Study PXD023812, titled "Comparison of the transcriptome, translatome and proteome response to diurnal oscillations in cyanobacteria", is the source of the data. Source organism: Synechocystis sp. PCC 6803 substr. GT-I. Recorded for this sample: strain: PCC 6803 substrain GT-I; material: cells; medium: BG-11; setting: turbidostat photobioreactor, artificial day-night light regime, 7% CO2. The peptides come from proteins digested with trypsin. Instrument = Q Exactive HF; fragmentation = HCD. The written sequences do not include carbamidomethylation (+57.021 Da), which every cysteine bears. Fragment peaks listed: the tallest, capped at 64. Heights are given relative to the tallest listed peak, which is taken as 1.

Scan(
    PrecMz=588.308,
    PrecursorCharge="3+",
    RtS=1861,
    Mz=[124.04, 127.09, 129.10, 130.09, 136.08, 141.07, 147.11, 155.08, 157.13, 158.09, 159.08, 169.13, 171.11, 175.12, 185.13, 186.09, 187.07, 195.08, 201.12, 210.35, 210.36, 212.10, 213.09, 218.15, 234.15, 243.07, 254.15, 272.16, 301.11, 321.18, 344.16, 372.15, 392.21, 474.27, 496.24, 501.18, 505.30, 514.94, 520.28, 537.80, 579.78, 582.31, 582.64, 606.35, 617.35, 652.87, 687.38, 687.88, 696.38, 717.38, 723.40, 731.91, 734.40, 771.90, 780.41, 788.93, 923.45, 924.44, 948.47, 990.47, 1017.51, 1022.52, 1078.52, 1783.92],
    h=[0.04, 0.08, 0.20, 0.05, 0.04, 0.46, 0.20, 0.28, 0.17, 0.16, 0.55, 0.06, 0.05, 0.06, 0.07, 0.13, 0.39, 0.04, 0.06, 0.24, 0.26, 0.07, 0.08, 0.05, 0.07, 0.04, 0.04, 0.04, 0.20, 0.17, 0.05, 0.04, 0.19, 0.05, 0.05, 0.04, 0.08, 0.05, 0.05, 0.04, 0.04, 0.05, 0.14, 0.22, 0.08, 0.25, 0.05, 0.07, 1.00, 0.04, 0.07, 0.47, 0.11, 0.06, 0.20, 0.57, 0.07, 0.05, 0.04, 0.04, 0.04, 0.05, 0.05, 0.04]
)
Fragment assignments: y1-H2O = 129.10, y1-NH3 = 130.09, y1 = 147.11, IA-CO internal = 157.13, NA-CO internal = 158.09, a2 = 159.08, IA internal = 185.13, NA internal = 186.09, b2 = 187.07, y2 = 234.15, IAS-H2O internal = 254.15, IAS internal = 272.16, b3 = 301.11, y3 = 321.18, a4 = 344.16, b4 = 372.15, y4 = 392.21, y5 = 505.30, prec-H2O^3 = 582.31, prec-NH3^3 = 582.64, y6 = 606.35, y11^2 = 617.35, y12^2 = 652.87, y13-H2O^2 = 687.38, y13-NH3^2 = 687.88, y13^2 = 696.38, y7-NH3 = 717.38, y14^2 = 731.91, y7 = 734.40, y15-NH3^2 = 780.41, y15^2 = 788.93
Best candidate: GENASARPVFQTIASSK (99%)
Chemical formula: C75H123N23O26 | Calculated mass: 1761.9010 Da | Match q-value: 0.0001 | Residues the ladder does not order: G1-E2, R7-F10